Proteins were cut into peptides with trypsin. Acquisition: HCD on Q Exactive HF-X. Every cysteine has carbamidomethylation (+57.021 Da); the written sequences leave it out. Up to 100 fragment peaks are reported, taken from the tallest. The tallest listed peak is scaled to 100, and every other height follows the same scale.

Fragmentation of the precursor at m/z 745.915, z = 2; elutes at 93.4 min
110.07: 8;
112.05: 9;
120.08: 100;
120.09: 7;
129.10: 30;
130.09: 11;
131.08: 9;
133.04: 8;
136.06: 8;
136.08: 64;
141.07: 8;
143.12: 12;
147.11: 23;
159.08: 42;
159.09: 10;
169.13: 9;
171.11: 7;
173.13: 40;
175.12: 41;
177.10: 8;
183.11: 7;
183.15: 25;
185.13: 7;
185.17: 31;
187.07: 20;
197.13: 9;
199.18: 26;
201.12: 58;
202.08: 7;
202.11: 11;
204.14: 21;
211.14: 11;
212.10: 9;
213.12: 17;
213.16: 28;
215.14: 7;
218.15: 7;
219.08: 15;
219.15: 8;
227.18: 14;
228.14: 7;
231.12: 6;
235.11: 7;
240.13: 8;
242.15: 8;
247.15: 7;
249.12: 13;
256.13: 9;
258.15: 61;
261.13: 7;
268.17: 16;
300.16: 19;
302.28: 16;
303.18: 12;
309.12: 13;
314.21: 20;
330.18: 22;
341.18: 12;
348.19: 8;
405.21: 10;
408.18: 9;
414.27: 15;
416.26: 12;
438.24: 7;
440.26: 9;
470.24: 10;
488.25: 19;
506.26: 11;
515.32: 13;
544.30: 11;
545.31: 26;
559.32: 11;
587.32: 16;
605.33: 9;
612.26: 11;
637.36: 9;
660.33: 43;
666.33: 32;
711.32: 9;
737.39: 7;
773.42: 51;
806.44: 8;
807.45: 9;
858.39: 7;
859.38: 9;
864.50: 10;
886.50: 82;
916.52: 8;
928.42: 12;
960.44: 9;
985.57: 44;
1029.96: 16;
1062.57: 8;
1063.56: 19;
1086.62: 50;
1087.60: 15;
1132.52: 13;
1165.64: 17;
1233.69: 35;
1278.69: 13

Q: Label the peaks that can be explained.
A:
m/z 175.12: y1
m/z 303.18: y2
m/z 416.26: y3
m/z 545.31: y4
m/z 660.33: y5
m/z 773.42: y6
m/z 886.50: y7
m/z 985.57: y8
m/z 1086.62: y9
m/z 1233.69: y10
m/z 159.08: b2
m/z 258.15: b3
m/z 405.21: b4
m/z 506.26: b5
m/z 605.33: b6
m/z 141.07: b2-H2O
m/z 240.13: b3-H2O
m/z 488.25: b5-H2O
m/z 587.32: b6-H2O
m/z 131.08: a2
m/z 314.21: internal TVI
m/z 330.18: internal VFT-H2O
m/z 348.19: internal VFT
m/z 120.08: immonium F

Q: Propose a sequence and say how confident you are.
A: SAVFTVILDELQR
Assignment confidence: high, 99%
Alternative assignments: none found

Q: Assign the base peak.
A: The ion observed at m/z 120.08 is immonium F. It represents the immonium ion of phenylalanine.

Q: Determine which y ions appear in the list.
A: y1, y2, y3, y4, y5, y6, y7, y8, y9 and y10.

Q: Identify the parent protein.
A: Ankyrin repeat protein 1 (Esi_0239_0032, D7FST7), residues 170 to 182.

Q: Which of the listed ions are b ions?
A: b2, b3, b4, b5 and b6.